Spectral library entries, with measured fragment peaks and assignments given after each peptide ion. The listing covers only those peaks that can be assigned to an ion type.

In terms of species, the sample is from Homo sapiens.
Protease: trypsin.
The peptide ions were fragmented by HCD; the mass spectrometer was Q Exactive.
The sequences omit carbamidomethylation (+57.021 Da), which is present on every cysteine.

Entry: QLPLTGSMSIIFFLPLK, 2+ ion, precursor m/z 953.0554
101.071 | 5.6 a1+
120.081 | 15.7 Imm-F
147.113 | 16.9 y1+
183.150 | 56.0 internal LP-CO
211.145 | 50.6 internal LP
214.155 | 90.3 a2+
224.139 | 27.8 b2-H2O+
225.125 | 4.3 b2-NH3+
242.150 | 40.3 b2+
260.201 | 5.8 y2+
294.182 | 8.2 internal PLT-H2O
312.191 | 29.8 internal PLT
322.176 | 19.3 b3-NH3+
339.203 | 14.9 b3+
357.250 | 100.0 y3+
369.212 | 5.6 internal PLTG
435.262 | 5.0 b4-NH3+
452.281 | 3.7 b4+
456.246 | 6.8 internal PLTGS
470.337 | 28.2 y4+
536.310 | 7.8 b5-NH3+
617.399 | 15.3 y5+
764.469 | 28.5 y6+
823.461 | 21.6 y15-H2O++
823.976 | 29.6 y15-NH3++
832.479 | 95.6 y15++
877.547 | 30.8 y7+
944.044 | 33.1 prec-H2O++
990.637 | 7.8 y8+
1077.682 | 25.1 y9+
1208.724 | 25.4 y10+
1270.696 | 4.7 b12-H2O+
1295.722 | 14.9 y11+
1352.768 | 65.1 y12+
1453.814 | 53.3 y13+
1566.891 | 7.9 y14+
1663.958 | 78.9 y15+
Probability: 99%

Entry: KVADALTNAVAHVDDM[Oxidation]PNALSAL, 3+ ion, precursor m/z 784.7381
110.072 | 4.9 Imm-H
132.103 | 31.9 y1+
203.140 | 40.5 y2+
228.171 | 3.4 b2+
272.163 | 3.5 y3-H2O+
283.141 | 14.2 internal PNA
290.173 | 28.5 y3+
385.245 | 3.6 y4-H2O+
396.228 | 3.5 b4-H2O+
403.258 | 4.7 y4+
414.236 | 2.8 b4+
442.745 | 4.1 b9++
596.320 | 3.6 b12++
685.387 | 9.5 y7+
703.372 | 3.6 b14++
760.890 | 10.0 b15++
761.389 | 13.8 b15++ isotope
825.408 | 3.5 b16-H2O++
834.408 | 100.0 b16++
939.959 | 28.1 b18++
961.478 | 5.3 y19-NH3++
961.975 | 11.9 y19-NH3++ isotope
966.478 | 5.4 b19-H2O++
975.477 | 78.9 b19++
1032.020 | 30.2 b20++
1054.595 | 4.3 b11+
1066.515 | 13.0 b21-H2O++
1075.531 | 5.0 b21++
Probability: 99%